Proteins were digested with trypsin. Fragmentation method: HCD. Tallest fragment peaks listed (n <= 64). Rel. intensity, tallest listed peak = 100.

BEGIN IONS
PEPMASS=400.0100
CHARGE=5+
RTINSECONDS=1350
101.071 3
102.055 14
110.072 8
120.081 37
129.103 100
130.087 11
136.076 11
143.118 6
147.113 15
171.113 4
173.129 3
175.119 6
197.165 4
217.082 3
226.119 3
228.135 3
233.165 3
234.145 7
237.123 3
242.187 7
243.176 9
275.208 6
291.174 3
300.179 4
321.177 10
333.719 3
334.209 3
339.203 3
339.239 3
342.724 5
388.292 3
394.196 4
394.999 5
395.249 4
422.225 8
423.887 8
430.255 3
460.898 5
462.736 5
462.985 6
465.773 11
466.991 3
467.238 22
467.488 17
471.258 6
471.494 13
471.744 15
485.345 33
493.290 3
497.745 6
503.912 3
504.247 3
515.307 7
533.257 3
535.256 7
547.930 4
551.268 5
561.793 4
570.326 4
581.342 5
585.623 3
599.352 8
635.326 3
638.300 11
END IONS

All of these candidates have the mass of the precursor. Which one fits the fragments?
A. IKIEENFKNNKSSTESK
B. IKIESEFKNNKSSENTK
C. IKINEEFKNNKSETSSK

C fits best.

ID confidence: 90%
Peak assignments: 147.113: y1 | 234.145: y2 | 321.177: y3 | 422.225: y4 | 551.268: y5 | 638.300: y6 | 497.745: y9 2+ | 561.793: y10 2+ | 635.326: y11 2+ | 423.887: y11 3+ | 547.930: y14 3+ | 585.623: y15 3+ | 242.187: b2 | 129.103: y1-H2O | 130.087: y1-NH3 | 533.257: y5-H2O | 102.055: immonium E | 120.081: immonium F